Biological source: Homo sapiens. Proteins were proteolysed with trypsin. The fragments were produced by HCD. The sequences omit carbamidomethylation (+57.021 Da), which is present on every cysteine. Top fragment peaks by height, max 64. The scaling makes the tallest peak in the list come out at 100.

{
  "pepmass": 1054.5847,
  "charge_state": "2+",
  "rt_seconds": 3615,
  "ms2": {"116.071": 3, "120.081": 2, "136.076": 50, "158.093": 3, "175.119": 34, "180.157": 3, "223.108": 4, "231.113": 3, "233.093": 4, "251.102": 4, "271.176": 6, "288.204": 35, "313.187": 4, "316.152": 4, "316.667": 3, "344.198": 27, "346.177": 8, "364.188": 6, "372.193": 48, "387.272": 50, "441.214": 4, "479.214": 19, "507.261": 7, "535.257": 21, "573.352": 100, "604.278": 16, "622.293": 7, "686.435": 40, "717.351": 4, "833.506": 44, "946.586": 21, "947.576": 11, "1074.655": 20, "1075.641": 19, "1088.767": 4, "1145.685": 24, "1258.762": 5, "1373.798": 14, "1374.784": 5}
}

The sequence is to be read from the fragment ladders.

Precursor (2+) at m/z 1054.5847: neutral mass 2107.155 Da.

y ladder from the C-terminus, baseline water + proton = 19.018:
y1 175.119: +156.101 = R
y2 288.204: +113.085 = L/I
y3 387.272: +99.068 = V
y4 573.352: +186.080 = W
y5 686.435: +113.083 = L/I
y6 833.506: +147.071 = F
y7 946.586: +113.080 = L/I
y8 1074.655: +128.069 = Q
y9 1145.685: +71.030 = A
y10 1258.762: +113.077 = L/I
y11 1373.798: +115.036 = D
Last y -> MH+ (whole peptide): 734.36 = a gap that this step does not resolve

The b series is read from the N-terminus and starts from a proton (1.007):
b 372.193: +371.186 = a gap that this step does not resolve
b 535.257: +163.064 = Y
b 622.293: +87.036 = S

Given the precursor mass, the b ion at 622.293 and the y ion at 1373.798 break bonds that are 113.08 apart: L/I

Combined: <371.186>YSLDLAQLFLWVLR. These steps give only the mass of each gap. Leu and Ile weigh the same, so both are written L.

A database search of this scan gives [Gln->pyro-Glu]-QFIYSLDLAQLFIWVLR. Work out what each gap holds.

The gap of 371.186 is [Gln->pyro-Glu]-QFI, calculated 371.185.
The whole peptide comes to 2107.151 Da, against 2107.155 measured.

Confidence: confident
Peak identities:
- y1, 175.12
- y2, 288.20
- y3, 387.27
- y4, 573.35
- y5, 686.44
- y6, 833.51
- y7, 946.59
- y8, 1074.66
- y9, 1145.69
- y10, 1258.76
- y11, 1373.80
- b3, 372.19
- b4, 535.26
- b5, 622.29
- y1-NH3, 158.09
- y2-NH3, 271.18
- b5-H2O, 604.28
- a2, 231.11
- a3, 344.20
- a4, 507.26
- internal-YS-CO, 223.11
- internal-YS-H2O, 233.09
- internal-YS, 251.10
- internal-LAQ, 313.19
- internal-SLD, 316.15
- internal-IYS-H2O, 346.18
- internal-IYS, 364.19
- internal-YSLD, 479.21
- immonium F, 120.08
- immonium Y, 136.08